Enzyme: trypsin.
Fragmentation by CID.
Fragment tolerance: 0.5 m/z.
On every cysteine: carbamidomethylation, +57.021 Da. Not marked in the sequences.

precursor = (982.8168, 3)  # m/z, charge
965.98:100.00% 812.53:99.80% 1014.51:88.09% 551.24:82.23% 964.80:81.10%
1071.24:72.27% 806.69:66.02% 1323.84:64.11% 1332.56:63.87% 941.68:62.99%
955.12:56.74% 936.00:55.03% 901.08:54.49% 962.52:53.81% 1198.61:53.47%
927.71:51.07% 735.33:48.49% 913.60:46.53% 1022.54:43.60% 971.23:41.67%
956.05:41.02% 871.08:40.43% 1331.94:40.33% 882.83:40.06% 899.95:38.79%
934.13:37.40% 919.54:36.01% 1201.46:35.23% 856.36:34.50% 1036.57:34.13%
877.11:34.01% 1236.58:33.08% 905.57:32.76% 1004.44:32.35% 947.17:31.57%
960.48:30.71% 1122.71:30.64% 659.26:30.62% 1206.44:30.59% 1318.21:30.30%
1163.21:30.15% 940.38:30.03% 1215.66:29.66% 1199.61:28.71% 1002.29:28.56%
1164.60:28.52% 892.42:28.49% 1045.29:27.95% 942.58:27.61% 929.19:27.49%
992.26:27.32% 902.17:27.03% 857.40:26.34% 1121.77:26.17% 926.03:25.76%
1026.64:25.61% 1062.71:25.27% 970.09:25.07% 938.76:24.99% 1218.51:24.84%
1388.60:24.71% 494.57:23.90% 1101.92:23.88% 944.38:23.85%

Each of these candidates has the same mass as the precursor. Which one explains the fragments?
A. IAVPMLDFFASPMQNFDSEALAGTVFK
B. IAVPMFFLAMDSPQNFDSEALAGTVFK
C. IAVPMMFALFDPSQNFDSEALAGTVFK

IAVPMFFLAMDSPQNFDSEALAGTVFK, option B.

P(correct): 99%
Peaks accounted for:
  494.57 y4
  551.24 y5
  1022.54 y10
  812.53 y15(2+)
  856.36 y16(2+)
  913.60 y17(2+)
  1014.51 y19(2+)
  1332.56 y24(2+)
  919.54 b8
  1121.77 b10
  1323.84 b12
  905.57 b16(2+)
  1163.21 b21(2+)
  1198.61 b22(2+)
  970.09 y18-H2O(2+)
  806.69 y8 or b7
  1071.24 y20(2+) or b19(2+)
  1218.51 y22(2+) or b23-H2O(2+)